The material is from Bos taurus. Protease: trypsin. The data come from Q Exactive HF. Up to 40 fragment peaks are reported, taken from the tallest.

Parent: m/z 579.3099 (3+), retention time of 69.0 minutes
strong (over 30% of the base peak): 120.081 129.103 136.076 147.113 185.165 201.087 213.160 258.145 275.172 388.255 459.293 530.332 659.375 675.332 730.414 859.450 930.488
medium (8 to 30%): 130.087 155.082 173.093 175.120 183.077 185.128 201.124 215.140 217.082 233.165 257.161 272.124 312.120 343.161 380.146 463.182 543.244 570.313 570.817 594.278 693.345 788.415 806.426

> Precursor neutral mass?
A neutral mass of 1734.908 Da follows from (m/z − 1.00728) × 3.

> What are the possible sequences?
1) IVTDYTLAEAEAALQK - 99%

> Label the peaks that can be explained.
129.103 (y1-H2O), 130.087 (y1-NH3), 136.076 (imm. Y), 147.113 (y1), 173.093 (internal-AE-CO), 183.077 (internal-AE-H2O), 185.128 (internal-LA), 185.165 (a2), 201.087 (internal-AE), 201.124 (internal-VT), 213.160 (b2), 215.140 (internal-TL), 217.082 (internal-TD), 257.161 (y2-H2O), 258.145 (y2-NH3), 272.124 (internal-AEA), 275.172 (y2), 343.161 (internal-AEAA), 380.146 (internal-TDY), 388.255 (y3), 459.293 (y4), 530.332 (y5), 659.375 (y6), 675.332 (b6-H2O), 693.345 (b6), 730.414 (y7), 788.415 (b7-H2O), 806.426 (b7), 859.450 (y8), 930.488 (y9)

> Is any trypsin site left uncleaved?
It has none.

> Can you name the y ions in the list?
y1, y2, y3, y4, y5, y6, y7, y8 and y9.